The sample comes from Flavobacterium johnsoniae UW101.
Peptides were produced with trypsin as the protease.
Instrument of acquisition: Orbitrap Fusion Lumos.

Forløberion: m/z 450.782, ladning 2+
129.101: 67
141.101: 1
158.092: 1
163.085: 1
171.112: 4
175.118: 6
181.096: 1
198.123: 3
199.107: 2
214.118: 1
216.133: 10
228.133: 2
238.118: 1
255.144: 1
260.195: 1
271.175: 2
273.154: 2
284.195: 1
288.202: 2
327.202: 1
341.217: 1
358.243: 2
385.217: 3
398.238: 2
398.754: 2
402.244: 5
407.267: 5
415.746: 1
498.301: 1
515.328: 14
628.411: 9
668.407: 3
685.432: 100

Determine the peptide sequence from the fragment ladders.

Precursor record: m/z 450.782 | charge 2+ | neutral mass 899.549 Da.

Series: y; read from: C-terminus; start: water plus a proton (19.018):
y1 175.118: +156.100 = R
y2 288.202: +113.084 = L/I
y3 402.244: +114.042 = N
y4 515.328: +113.084 = L/I
y5 628.411: +113.083 = L/I
y6 685.432: +57.021 = G
From: last y ion; to: whole peptide (MH+); difference: 215.12 = a gap that may be K + S (this step gives no order)

b ladder as read from the N-terminus, with a proton (1.007) as the base:
b2 216.133: +215.126 = a gap that may be K + S (this step gives no order)
b3 273.154: +57.021 = G

The steps fix (215.126 Da)GLLNLR, where a mass stands for residues that they leave open. I and L are not distinguished.

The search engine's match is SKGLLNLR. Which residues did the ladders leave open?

Gap 215.126 -> SK (215.127)
Calculated mass 899.555 Da; observed 899.549 Da.

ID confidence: secure
Fragment ions:
158.092  y1-NH3
171.112  internal-GL
175.118  y1
198.123  b2-H2O
199.107  b2-NH3
216.133  b2
228.133  internal-LN
255.144  b3-H2O
271.175  y2-NH3
273.154  b3
284.195  internal-GLL
288.202  y2
341.217  internal-LLN
385.217  y3-NH3
398.238  internal-GLLN
398.754  y7-NH3^2
402.244  y3
407.267  y7^2
498.301  y4-NH3
515.328  y4
628.411  y5
668.407  y6-NH3
685.432  y6